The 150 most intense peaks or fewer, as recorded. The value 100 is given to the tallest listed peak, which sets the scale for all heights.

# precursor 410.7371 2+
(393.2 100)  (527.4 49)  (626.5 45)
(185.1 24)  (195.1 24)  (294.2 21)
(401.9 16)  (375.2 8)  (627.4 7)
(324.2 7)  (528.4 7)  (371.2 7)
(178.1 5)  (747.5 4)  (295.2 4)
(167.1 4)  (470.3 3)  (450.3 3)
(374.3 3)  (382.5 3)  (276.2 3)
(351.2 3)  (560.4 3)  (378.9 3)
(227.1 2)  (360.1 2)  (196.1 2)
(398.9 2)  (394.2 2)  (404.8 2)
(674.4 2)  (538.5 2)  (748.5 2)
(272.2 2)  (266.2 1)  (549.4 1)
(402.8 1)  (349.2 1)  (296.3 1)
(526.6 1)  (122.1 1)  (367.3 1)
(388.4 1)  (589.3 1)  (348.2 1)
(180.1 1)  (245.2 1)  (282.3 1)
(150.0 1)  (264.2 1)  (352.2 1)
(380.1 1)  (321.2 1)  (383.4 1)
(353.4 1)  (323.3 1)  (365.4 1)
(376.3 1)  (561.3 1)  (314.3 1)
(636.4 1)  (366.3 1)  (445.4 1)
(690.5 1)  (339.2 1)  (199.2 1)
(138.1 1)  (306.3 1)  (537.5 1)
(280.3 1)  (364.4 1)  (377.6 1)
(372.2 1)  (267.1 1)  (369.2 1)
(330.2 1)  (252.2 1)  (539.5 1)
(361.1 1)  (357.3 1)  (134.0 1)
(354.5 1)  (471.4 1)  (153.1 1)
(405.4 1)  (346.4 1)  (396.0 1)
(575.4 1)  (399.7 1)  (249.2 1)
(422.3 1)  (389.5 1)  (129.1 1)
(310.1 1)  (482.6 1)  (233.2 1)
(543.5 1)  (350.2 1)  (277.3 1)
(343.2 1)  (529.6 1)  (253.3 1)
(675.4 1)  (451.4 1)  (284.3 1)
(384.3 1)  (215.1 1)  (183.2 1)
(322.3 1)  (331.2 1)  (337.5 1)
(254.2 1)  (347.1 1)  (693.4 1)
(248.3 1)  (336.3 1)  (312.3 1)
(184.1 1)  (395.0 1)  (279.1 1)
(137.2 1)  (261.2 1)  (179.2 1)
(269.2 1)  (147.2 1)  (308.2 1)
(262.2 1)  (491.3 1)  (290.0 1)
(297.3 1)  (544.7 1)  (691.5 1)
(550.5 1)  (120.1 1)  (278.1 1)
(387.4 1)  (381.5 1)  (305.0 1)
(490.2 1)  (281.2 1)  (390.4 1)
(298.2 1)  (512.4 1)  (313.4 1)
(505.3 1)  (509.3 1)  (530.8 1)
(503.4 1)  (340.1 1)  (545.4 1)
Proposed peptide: GHVGVVSR(+10)
Reliability: almost certain
Modified residues: a heavy SILAC label on R8
Monoisotopic mass: 819.4591 Da
Mass error: +0.7 ppm
Intensity explained: 49%
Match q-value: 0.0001
Measured neutral mass: 819.460 Da
Residues whose order the peaks leave open: V6-S7
Identified fragments: 178.1: b2-NH3; 185.1: y1; 195.1: b2; 276.2: b3-H2O; 294.2: b3; 351.2: b4; 371.2: y3; 372.2: y3 iso1; 382.5: y7++; 401.9: p-H2O++; 450.3: b5; 451.4: b5 iso1; 470.3: y4; 471.4: y4 iso1; 527.4: y5; 528.4: y5 iso1; 626.5: y6; 627.4: y6 iso1

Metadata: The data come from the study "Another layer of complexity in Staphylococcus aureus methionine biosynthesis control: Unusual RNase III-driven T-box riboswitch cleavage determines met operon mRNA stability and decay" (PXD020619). The biological material was derived from Staphylococcus aureus subsp. aureus str. Newman. Digestion of the proteins employed trypsin. Fragmentation technique: CID. Fragment masses are of low resolution, good to about 0.5 m/z.